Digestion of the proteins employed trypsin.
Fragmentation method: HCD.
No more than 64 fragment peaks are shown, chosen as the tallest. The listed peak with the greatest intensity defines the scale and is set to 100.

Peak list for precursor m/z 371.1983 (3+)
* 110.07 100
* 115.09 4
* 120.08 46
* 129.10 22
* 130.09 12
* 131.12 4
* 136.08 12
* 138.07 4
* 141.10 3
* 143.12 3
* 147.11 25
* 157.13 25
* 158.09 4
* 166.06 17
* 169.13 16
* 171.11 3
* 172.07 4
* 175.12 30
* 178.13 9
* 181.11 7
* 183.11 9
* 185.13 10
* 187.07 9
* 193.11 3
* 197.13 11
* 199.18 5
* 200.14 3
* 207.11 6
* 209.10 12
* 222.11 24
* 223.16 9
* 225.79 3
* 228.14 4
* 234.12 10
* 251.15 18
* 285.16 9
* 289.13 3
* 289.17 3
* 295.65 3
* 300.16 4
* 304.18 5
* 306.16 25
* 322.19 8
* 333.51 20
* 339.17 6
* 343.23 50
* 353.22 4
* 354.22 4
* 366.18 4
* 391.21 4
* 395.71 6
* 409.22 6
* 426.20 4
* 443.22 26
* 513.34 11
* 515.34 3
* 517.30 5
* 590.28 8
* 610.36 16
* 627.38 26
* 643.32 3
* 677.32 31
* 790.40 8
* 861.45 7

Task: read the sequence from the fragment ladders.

Charge 3+ and m/z 371.1983 put the neutral mass of the precursor at 1110.573 Da.

Reading the y ions from the C-terminus, with water plus a proton (19.018) as the start:
y1 175.12: +156.10 = R
y2 306.16: +131.04 = M
y3 443.22: +137.06 = H
y4 590.28: +147.06 = F
y5 677.32: +87.04 = S
y6 790.40: +113.08 = L/I
y7 861.45: +71.05 = A
Remaining mass between the last y ion and MH+: 250.13 = a gap that may be H + L/I (this step gives no order)

b series read N-terminus first; origin at a proton (1.007):
b2 251.15: +250.14 = a gap that may be H + L/I (this step gives no order)
b3 322.19: +71.04 = A

From these steps alone: (250.14 Da)ALSFHMR. Mass does not tell L from I, so L stands for either.

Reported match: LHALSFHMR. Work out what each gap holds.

LH weighs 250.143, for the gap of 250.14.
Whole peptide: calculated 1110.576 Da, measured 1110.573.

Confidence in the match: 99%
Peak identities:
110.07 immonium H
120.08 immonium F
677.32 y5
175.12 y1
443.22 y3
157.13 AL-CO internal
306.16 y2
222.11 y3²⁺
333.51 y8³⁺
251.15 b2
209.10 HA internal
185.13 AL internal
223.16 a2
790.40 y6
590.28 y4
322.19 b3
861.45 y7
181.11 HA-CO internal
395.71 y6²⁺
339.17 y5²⁺
304.18 b3-H2O
426.20 y3-NH3
158.09 y1-NH3
289.13 y2-NH3
295.65 y4²⁺